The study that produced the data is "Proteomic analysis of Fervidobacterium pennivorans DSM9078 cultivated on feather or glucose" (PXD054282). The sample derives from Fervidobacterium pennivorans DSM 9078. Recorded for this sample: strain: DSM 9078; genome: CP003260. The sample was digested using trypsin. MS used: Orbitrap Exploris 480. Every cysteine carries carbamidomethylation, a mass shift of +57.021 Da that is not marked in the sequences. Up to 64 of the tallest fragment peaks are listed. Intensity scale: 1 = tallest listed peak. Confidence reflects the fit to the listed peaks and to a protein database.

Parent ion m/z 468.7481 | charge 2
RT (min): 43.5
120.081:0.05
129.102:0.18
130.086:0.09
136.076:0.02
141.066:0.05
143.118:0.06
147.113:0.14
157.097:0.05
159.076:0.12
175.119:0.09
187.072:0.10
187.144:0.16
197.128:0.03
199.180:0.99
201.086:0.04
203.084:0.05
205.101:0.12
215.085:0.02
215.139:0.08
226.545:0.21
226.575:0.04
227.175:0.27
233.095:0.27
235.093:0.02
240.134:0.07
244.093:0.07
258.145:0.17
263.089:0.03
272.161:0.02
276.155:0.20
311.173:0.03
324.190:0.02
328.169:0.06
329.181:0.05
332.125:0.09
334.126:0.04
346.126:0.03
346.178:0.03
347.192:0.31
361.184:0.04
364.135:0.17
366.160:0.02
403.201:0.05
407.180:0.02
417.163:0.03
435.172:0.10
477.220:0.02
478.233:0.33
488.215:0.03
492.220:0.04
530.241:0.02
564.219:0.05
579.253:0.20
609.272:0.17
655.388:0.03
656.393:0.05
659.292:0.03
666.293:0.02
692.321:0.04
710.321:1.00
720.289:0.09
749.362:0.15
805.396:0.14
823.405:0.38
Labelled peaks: 147.11 -> y1, 276.16 -> y2, 347.19 -> y3, 478.23 -> y4, 609.27 -> y5, 710.32 -> y6, 823.41 -> y7, 227.18 -> b2, 129.10 -> y1-H2O, 130.09 -> y1-NH3, 258.15 -> y2-H2O, 329.18 -> y3-H2O, 805.40 -> y7-H2O, 403.20 -> y7-H2O^2, 199.18 -> a2, 187.14 -> internal LT-CO, 197.13 -> internal LT-H2O, 201.09 -> internal AE, 203.08 -> internal MA, 205.10 -> internal TM-CO, 215.09 -> internal TM-H2O, 215.14 -> internal LT, 233.10 -> internal TM, 235.09 -> internal MM-CO, 263.09 -> internal MM, 328.17 -> internal LTM-H2O, 332.13 -> internal MAE, 334.13 -> internal MMA, 346.13 -> internal TMM-H2O, 346.18 -> internal LTM, 364.14 -> internal TMM, 435.17 -> internal TMMA, 477.22 -> internal LTMM
Peptide: ILTMMAEK
Estimated confidence: 0.99
Calculated mass: 935.4820 Da
Intensity explained: 76%
Bond coverage: 7 of 7
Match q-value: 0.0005
From protein: Ketoreductase domain-containing protein (Ferpe_0221, H9UA29)
Location: 192-199
Taxon: Fervidobacterium pennivorans
Residues whose order the peaks leave open: none